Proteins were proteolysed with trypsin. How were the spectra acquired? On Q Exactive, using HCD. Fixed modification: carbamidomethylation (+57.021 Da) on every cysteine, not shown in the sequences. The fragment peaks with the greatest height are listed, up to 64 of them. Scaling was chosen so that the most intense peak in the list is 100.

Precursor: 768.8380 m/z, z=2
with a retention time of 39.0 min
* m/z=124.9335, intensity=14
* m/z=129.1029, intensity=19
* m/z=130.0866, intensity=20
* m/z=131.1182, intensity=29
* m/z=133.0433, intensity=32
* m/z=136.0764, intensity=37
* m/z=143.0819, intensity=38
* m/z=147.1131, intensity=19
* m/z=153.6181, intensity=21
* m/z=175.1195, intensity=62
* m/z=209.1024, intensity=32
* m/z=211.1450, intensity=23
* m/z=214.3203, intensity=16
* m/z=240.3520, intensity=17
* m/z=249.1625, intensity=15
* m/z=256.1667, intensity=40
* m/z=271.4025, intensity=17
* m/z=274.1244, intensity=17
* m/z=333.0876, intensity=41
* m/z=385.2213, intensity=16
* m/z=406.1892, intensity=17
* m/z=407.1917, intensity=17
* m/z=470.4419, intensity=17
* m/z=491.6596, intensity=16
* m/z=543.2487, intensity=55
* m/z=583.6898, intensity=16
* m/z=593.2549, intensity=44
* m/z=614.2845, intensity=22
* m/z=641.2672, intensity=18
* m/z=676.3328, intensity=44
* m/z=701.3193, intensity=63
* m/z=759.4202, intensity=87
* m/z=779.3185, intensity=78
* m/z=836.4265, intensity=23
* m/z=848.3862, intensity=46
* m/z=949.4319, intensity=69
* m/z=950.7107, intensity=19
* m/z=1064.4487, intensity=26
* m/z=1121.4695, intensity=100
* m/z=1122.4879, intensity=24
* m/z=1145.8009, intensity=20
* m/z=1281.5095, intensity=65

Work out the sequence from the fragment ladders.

Precursor m/z 768.8380 at 2+ works out to 1535.661 Da neutral mass.

The y series is read from the C-terminus and starts from water plus a proton (19.018):
y1 175.1195: +156.1017 = R
y3 406.1892: +231.0697 = a gap that fits A + C(+57.02) (order open)
y4 543.2487: +137.0595 = H
y5 614.2845: +71.0358 = A
y6 701.3193: +87.0348 = S
y7 848.3862: +147.0669 = F
y8 949.4319: +101.0457 = T
y9 1064.4487: +115.0168 = D
y10 1121.4695: +57.0208 = G
y11 1281.5095: +160.0400 = C(+57.02)
End of the y ladder to MH+: 255.16 = a gap that fits R + V (order open)

In the b series, reading runs from the N-terminus and begins at a proton (1.007):
b2 143.0819: +142.0746 = tentatively A + A
b3 256.1667: +113.0848 = L/I

Putting the steps together: <gap 142.0746>LCGDTFSAH<gap 231.0697>R. This is not a full sequence. L = Leu or Ile.

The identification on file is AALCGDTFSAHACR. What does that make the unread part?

- AA: calculated 142.074, observed 142.0746
- AC[+57.0215]: calculated 231.068, observed 231.0697
Total: 1535.661 Da calculated, 1535.661 Da from the precursor.

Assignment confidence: confident, 99%
Peak annotations:
y1	175.12
y3	406.19
y4	543.25
y5	614.28
y6	701.32
y7	848.39
y8	949.43
y9	1064.45
y10	1121.47
y11	1281.51
y11^2	641.27
b2	143.08
b3	256.17
int AH	209.10
int LC	274.12
int CGD	333.09
int TFSA	407.19
immonium C(cam)	133.04